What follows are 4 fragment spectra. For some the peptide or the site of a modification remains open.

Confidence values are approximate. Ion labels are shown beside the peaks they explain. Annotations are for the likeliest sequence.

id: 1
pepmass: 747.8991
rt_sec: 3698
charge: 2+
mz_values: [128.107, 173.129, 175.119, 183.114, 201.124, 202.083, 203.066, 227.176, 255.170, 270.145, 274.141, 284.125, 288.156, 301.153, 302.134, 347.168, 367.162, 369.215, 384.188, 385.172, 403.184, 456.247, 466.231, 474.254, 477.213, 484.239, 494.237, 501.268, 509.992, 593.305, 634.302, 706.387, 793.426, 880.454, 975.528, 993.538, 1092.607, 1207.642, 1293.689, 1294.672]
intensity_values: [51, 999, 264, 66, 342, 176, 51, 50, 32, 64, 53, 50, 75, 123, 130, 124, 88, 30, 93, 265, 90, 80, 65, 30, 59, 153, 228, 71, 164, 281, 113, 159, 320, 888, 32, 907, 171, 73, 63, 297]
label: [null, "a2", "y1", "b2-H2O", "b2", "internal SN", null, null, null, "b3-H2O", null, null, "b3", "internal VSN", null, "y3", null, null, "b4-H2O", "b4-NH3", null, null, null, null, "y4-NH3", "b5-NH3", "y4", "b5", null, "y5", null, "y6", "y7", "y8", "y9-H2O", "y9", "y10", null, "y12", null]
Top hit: TVSNVISSIVFGDR via the M+1 peak
Assignment confidence: low
Lower-ranked matches: TVSN[Deamidated]VISSIVFGDR - low

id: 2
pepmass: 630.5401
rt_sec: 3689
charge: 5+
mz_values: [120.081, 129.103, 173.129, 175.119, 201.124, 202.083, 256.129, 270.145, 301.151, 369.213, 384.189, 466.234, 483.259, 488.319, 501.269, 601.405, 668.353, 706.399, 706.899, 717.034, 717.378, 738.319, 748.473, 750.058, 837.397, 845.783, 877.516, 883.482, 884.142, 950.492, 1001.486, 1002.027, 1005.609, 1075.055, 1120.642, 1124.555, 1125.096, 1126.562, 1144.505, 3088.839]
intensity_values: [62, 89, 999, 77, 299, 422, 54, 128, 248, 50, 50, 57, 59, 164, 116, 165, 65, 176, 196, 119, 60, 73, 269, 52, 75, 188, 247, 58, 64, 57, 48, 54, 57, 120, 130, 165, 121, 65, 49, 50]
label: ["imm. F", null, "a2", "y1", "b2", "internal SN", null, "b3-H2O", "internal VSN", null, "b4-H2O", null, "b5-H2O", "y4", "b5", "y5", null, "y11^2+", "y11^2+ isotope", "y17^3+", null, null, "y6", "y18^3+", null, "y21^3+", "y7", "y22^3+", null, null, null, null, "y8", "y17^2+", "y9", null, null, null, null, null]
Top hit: TVSNVISSIVFGDRFDYKDKEFLSLLR
Assignment confidence: high

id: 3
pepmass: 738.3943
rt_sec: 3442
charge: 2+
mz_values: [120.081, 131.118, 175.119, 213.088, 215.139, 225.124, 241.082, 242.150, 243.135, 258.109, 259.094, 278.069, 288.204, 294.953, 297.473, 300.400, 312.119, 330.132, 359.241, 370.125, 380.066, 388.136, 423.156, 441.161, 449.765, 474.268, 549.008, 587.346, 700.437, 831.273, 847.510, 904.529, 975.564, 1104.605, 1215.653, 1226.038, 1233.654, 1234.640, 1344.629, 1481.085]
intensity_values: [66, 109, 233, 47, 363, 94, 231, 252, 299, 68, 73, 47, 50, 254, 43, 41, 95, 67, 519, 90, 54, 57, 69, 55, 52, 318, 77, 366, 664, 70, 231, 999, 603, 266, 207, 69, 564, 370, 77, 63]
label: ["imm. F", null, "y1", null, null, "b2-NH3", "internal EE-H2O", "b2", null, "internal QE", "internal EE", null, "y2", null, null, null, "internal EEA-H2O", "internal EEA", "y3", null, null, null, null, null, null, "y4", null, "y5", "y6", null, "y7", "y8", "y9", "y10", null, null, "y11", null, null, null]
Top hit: IQEEAGFLIDALR via the M+1 peak
Assignment confidence: low
Lower-ranked matches: IQ[Deamidated]EEAGFLIDALR - very low

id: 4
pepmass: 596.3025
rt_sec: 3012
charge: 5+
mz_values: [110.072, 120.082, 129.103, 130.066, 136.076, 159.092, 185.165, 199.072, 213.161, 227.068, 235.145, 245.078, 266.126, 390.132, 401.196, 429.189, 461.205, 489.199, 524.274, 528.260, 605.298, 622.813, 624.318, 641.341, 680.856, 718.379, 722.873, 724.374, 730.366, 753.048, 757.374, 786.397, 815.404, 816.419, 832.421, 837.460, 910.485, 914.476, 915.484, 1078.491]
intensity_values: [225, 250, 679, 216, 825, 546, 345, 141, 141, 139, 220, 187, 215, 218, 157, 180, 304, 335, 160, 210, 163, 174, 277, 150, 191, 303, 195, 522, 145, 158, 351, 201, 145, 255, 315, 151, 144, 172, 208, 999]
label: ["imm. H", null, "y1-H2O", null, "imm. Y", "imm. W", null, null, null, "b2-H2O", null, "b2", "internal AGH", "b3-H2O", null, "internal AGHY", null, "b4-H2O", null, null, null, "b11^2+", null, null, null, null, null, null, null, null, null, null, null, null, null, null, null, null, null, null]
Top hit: EDYVLVAGHYPVWSIAEHGPTHC[Carbamidomethyl]LVK
Assignment confidence: low

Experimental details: Origin (species): Homo sapiens. Protein cleavage by trypsin. Precursor fragmentation: HCD.